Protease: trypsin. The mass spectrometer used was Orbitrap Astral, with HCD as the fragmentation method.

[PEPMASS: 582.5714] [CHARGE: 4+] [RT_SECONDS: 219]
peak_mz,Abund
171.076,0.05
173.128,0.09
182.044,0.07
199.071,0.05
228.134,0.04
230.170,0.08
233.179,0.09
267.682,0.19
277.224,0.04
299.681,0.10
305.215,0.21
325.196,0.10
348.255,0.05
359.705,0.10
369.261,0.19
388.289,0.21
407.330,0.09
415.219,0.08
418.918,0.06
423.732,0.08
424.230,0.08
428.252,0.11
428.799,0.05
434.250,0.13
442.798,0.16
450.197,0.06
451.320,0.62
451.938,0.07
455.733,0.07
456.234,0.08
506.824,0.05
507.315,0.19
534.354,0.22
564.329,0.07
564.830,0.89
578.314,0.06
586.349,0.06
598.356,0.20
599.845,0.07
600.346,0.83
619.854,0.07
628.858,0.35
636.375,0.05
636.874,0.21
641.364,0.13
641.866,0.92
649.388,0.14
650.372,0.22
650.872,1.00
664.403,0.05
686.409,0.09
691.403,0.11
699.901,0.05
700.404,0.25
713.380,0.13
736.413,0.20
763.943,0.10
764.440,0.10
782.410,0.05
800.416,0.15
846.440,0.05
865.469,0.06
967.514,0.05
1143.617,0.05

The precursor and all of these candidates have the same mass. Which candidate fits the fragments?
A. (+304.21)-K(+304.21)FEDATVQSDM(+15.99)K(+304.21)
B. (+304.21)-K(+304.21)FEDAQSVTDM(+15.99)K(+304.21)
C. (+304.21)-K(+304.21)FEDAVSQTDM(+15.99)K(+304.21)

(+304.21)-K(+304.21)FEDATVQSDM(+15.99)K(+304.21), labeled A.

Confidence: 99%
Fragment ions:
int. VQ: 228.134
y2-64(2+): 267.682
y2(2+): 299.681
cleaved tag: 305.215
b1(2+): 369.261
b2(2+): 442.798
y1: 451.320
y5-18(2+): 455.733
y5-17(2+): 456.234
b3(2+): 507.315
y2-64: 534.354
b4(2+): 564.830
precursor-17(4+): 578.314
y2: 598.356
b5(2+): 600.346
b6-18(2+): 641.866
b6(2+): 650.872
b7-18(2+): 691.403
b7(2+): 700.404
y3: 713.380
y4-64: 736.413
b8(2+): 764.440
y4-18: 782.410
y4: 800.416
b10(2+): 865.469